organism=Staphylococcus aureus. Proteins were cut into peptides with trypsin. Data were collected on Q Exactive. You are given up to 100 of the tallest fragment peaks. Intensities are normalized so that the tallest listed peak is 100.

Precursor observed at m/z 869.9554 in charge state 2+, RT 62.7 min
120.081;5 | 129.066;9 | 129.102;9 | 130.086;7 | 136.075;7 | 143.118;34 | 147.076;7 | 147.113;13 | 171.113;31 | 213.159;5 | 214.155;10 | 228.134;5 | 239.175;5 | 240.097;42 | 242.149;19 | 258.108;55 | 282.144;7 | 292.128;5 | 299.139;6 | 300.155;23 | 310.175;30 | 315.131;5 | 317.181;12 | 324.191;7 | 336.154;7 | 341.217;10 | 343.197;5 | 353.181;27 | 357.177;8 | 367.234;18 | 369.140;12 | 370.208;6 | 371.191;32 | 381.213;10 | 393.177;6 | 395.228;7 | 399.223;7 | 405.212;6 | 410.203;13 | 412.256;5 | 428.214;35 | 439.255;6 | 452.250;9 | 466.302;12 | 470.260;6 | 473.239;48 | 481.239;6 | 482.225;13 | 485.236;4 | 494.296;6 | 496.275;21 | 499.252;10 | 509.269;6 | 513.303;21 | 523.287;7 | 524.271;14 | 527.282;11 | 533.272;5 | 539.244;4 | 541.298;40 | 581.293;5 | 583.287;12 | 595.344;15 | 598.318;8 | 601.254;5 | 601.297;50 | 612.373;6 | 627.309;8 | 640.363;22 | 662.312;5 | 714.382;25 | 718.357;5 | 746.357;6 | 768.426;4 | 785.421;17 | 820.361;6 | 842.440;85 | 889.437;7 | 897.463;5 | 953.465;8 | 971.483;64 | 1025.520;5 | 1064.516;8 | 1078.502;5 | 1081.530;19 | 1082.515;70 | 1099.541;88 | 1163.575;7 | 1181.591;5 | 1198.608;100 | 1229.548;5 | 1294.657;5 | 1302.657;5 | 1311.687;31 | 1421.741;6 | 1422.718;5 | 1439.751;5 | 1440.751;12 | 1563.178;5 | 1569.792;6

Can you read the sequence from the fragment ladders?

The precursor, m/z 869.9554 with charge state 2+, has neutral mass 1737.896 Da.

y series, C-terminal end first, starting from the mass of water plus a proton (19.018):
y1 147.113: +128.095 = K
y2 310.175: +163.062 = Y
y3 473.239: +163.064 = Y
y4 601.297: +128.058 = Q
y5 714.382: +113.085 = L/I
y6 785.421: +71.039 = A
y7 842.440: +57.019 = G
y8 971.483: +129.043 = E
y9 1099.541: +128.058 = Q
y10 1198.608: +99.067 = V
y11 1311.687: +113.079 = L/I
y12 1439.751: +128.064 = Q
MH+ exceeds the last y ion by 299.15, corresponding to a gap that may be L/I + W (this step gives no order)

b-ion series, N-terminus onward, starting at 1.007 (a proton):
b2 171.113: +170.106 = a gap that may be A + V, or G + L/I (this step gives no order)
b3 300.155: +129.042 = E
b4 428.214: +128.059 = Q
b5 541.298: +113.084 = L/I
b6 640.363: +99.065 = V
b7 768.426: +128.063 = Q
b8 897.463: +129.037 = E
b(n) 1025.520: +128.057 = a gap that may be Q, or A + G (this step gives no order)

The steps fix [gap 170.106]EQLVQEGALQYYK, where a mass stands for residues that they leave open. Mass does not tell L from I, so L stands for either.

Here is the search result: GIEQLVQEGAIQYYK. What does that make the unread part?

170.106 Da is GI, whose residues add up to 170.106.
The whole peptide comes to 1737.894 Da, against 1737.896 measured.

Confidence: near certain
Fragment ions: y10+ 1198.608; y9+ 1099.541; y7+ 842.440; y9-NH3+ 1082.515; y8+ 971.483; EQ internal 258.108; y4+ 601.297; y3+ 473.239; EQ-H2O internal 240.097; b5+ 541.298; b4+ 428.214; a2+ 143.118; IEQ internal 371.191; y11+ 1311.687; b2+ 171.113; y2+ 310.175; IEQ-H2O internal 353.181; y5+ 714.382; b3+ 300.155; b6+ 640.363; a5+ 513.303; QL internal 242.149; y9-H2O+ 1081.530; y6+ 785.421; b5-NH3+ 524.271; y1+ 147.113; b4-H2O+ 410.203; y4-H2O+ 583.287; QLV internal 341.217; QL-CO internal 214.155; GA internal 129.066; y1-H2O+ 129.102; VQE internal 357.177; y8-H2O+ 953.465; b3-H2O+ 282.144; b5-H2O+ 523.287; y1-NH3+ 130.086; imm(Y) 136.075; a6+ 612.373; y12-H2O+ 1421.741; IQY internal 405.212; GAIQ internal 370.208; EQLV internal 470.260; b8+ 897.463; QY internal 292.128; b10+ 1025.520; y12-NH3+ 1422.718; y11-NH3+ 1294.657; VQ internal 228.134; y12+ 1439.751; y10-NH3+ 1181.591; QEG internal 315.131; LV internal 213.159; b7+ 768.426